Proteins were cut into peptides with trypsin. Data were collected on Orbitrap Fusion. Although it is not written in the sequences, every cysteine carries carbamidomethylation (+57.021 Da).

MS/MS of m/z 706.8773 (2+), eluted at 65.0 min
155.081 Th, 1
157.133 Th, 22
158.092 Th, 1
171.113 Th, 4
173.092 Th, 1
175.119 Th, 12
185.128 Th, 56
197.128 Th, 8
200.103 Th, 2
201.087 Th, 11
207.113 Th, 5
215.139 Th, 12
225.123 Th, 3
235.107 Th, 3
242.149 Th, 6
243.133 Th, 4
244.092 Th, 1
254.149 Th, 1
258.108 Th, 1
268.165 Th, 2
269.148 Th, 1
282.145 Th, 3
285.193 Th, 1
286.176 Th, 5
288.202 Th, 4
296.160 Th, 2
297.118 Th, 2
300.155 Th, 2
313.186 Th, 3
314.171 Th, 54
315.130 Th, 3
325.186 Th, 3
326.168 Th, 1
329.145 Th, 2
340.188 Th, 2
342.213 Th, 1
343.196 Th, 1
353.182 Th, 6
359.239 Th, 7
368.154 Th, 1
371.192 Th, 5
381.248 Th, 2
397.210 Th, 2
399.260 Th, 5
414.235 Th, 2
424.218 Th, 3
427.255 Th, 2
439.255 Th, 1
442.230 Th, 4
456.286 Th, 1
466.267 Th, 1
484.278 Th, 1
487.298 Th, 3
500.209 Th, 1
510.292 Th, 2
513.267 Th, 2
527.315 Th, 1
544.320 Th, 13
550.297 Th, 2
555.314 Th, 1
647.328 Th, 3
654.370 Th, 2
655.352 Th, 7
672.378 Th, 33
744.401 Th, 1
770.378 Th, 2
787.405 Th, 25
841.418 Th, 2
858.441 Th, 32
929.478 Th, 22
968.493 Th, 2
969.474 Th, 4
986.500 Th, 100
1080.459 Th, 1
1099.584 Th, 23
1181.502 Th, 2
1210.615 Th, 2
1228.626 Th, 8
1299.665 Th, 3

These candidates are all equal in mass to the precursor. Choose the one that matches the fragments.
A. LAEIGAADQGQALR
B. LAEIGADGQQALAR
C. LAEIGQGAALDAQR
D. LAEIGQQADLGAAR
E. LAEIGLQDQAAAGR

A. Matched b and y ions by option: 19 for A, 14 for B, 12 for C, 12 for D and 12 for E.

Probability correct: 0.99
Ion assignments:
ion	m/z
y10	986.500
b2	185.128
b3	314.171
y6	672.378
y8	858.441
y7	787.405
y11	1099.584
a2	157.133
y9	929.478
y5	544.320
int(EI-CO)	215.139
y1	175.119
int(AE)	201.087
y12	1228.626
y3	359.239
y6-NH3	655.352
int(IGA)	242.149
a3	286.176
int(AEIG)	371.192
a4	399.260
y2	288.202
y10-NH3	969.474
int(IG)	171.113
int(EI)	243.133
int(EI-H2O)	225.123
int(QAL)	313.186
int(EIG-H2O)	282.145
int(ADQ)	315.130
y13	1299.665
y4	487.298
y12-H2O	1210.615
b4	427.255
y11²⁺	550.297
int(EIG)	300.155
int(QA)	200.103
b3-H2O	296.160
y7-NH3	770.378
y8-NH3	841.418
y10-H2O	968.493
b6	555.314
int(AAD)	258.108
a6	527.315
y1-NH3	158.092
int(AE-CO)	173.092
b5	484.278
int(DQ)	244.092
b5-H2O	466.267
y3-NH3	342.213